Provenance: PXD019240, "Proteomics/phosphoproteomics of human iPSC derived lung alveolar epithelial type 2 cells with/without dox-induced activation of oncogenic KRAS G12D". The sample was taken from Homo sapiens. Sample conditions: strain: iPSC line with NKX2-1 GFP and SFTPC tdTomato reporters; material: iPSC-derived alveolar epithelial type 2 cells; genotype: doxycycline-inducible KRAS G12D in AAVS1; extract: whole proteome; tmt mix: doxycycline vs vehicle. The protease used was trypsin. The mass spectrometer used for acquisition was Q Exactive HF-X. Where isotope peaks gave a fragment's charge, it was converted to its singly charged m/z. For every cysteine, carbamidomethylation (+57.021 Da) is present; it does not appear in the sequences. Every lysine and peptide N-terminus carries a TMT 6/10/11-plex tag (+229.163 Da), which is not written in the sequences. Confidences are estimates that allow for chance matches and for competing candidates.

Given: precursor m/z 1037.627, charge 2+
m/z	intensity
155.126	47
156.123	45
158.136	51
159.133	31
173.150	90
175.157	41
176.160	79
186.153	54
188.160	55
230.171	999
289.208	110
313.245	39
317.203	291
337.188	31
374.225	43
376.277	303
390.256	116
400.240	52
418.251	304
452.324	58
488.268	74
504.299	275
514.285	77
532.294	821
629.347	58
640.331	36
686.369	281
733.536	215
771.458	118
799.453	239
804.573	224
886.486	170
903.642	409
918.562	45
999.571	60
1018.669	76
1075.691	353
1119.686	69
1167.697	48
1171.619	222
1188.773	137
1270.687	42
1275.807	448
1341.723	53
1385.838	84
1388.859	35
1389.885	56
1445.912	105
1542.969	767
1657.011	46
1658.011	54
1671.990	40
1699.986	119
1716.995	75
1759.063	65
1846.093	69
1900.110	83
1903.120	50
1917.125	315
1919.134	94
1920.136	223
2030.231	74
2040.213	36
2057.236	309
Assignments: 230.17 tag ion, 532.29 b3, 1542.97 y11, 1275.81 y8, 903.64 y4, 1075.69 y6, 418.25 b2, 376.28 y1, 317.20 b1, 686.37 b5, 504.30 a3, 799.45 b6, 804.57 y3, 1171.62 b10, 733.54 y2, 886.49 b7, 1188.77 y7, 771.46 a6, 390.26 a2, 289.21 a1, 1445.91 y10, 514.29 b3-H2O, 1018.67 y5, 999.57 b8, 629.35 b4, 1658.01 y12 iso1, 1341.72 b12, 400.24 b2-H2O, 1657.01 y12, 1270.69 b11
Sequence: STNPGISIGDVAKK, probability 99%
Modifications: only the fixed ones
Share of listed intensity explained: 74%
Bond coverage: 13 of 13
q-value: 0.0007
Protein's organism: Homo sapiens